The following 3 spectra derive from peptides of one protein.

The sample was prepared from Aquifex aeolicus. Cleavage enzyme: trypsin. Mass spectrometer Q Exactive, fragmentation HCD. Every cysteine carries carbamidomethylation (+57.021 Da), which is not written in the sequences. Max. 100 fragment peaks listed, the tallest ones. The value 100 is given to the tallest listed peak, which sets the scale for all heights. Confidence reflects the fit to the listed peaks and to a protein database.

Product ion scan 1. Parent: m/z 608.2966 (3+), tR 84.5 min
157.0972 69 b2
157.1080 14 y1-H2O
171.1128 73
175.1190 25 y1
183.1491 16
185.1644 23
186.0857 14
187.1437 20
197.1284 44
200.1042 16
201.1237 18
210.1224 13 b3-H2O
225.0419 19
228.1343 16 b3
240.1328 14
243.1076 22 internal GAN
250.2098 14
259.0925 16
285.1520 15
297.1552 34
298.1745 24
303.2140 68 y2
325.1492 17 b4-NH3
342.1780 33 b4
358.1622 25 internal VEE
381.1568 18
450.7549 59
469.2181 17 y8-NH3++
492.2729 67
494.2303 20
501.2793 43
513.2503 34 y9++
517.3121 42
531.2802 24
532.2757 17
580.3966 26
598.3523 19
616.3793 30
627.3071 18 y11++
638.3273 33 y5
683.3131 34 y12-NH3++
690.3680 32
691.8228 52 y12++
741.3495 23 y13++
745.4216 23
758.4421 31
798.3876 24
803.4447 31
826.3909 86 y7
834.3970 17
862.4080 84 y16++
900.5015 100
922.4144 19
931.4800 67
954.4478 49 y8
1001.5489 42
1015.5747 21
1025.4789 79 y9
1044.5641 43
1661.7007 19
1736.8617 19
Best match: VGANVEEVAQGMGYDKR
Conf.: near certain, 99%
Other possibilities: none found
Probable co-eluting peptide: AVLGEEVGSVVR (2+), giving b2 171.11, y5 517.31, y6 616.38, y7 745.42, y9 931.48, y10 1044.56

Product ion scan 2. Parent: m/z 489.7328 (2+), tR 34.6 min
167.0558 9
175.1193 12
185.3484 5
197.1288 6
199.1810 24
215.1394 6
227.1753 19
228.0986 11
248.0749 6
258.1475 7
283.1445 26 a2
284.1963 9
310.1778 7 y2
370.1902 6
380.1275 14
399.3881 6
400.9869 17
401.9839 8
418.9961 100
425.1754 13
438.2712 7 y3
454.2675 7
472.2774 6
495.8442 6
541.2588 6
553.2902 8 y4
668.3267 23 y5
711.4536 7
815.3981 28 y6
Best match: YFDDKYK
Conf.: near certain, 99%
Other possibilities: none found

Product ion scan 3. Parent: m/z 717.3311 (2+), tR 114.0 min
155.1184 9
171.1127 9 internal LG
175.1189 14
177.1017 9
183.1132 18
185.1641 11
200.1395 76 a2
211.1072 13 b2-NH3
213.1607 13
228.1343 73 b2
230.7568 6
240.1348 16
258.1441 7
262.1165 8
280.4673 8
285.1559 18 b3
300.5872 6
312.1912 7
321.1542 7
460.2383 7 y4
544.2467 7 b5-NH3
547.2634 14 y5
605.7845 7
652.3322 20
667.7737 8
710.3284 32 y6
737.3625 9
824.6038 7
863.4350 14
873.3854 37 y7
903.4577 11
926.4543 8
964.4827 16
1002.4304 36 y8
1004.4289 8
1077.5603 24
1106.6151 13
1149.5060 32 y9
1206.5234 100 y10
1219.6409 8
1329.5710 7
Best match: NLGFEYYSMGRP
Conf.: near certain, 99%
Other possibilities: none found

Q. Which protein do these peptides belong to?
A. UDP-glucose 6-dehydrogenase (nsd, O66443).

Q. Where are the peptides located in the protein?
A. VGANVEEVAQGMGYDKR (232-248), YFDDKYK (372-378), NLGFEYYSMGRP (426-437).

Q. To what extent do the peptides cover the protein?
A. 8%, that is 36 of 437 residues.